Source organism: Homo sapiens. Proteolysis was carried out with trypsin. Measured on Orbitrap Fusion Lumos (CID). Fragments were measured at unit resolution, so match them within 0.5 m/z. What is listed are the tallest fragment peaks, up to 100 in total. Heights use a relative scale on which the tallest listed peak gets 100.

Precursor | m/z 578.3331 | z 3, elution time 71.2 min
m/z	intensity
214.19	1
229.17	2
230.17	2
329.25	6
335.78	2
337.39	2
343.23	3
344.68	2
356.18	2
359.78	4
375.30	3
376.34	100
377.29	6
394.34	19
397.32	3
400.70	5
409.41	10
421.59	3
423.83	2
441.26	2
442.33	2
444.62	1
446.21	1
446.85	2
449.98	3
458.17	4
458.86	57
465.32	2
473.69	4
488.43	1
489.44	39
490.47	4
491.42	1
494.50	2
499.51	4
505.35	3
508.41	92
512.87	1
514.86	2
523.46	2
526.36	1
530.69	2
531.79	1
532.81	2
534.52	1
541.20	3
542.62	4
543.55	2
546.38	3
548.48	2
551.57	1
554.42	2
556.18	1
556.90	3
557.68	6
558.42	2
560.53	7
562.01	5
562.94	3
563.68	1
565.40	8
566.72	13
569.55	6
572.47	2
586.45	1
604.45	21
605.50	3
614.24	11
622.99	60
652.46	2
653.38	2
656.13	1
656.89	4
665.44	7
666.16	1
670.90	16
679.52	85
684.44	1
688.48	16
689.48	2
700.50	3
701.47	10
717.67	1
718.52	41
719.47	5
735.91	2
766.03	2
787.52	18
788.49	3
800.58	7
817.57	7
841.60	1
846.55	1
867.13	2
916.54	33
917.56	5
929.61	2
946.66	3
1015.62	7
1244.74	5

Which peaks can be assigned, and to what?
376.34 y1 +K[TMT6plex]
489.44 y2 +I
604.45 y3 +D
718.52 y4 +N
359.78 y4++
817.57 y5 +V
409.41 y5++
946.66 y6 +E
523.46 y7++ +V
329.25 b1 +[TMT6plex]-V
560.53 b4 +SGS
688.48 b5 +Q
787.52 b6 +V
394.34 b6++
916.54 b7 +E
458.86 b7++
1015.62 b8 +V
508.41 b8++
565.40 b9++ +N
1244.74 b10 +D
622.99 b10++
679.52 b11++ +I
700.50 y4-H2O
701.47 y4-NH3
800.58 y5-NH3
929.61 y6-NH3
614.24 b10-H2O++ or b10-NH3++
377.29 y1 13C
490.47 y2 13C
605.50 y3 13C
689.48 b5 13C
719.47 y4 13C
788.49 b6 13C
917.56 b7 13C

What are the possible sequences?
[TMT6plex]-VSGSQVEVNDIK[TMT6plex] - 99%

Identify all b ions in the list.
b1, b4, b5, b6, b7, b8, b9, b10 and b11.

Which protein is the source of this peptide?
SLIT-ROBO Rho GTPase-activating protein 1 (SRGAP1, Q7Z6B7), residues 543 to 554; it is shared, with other genes numbering 1.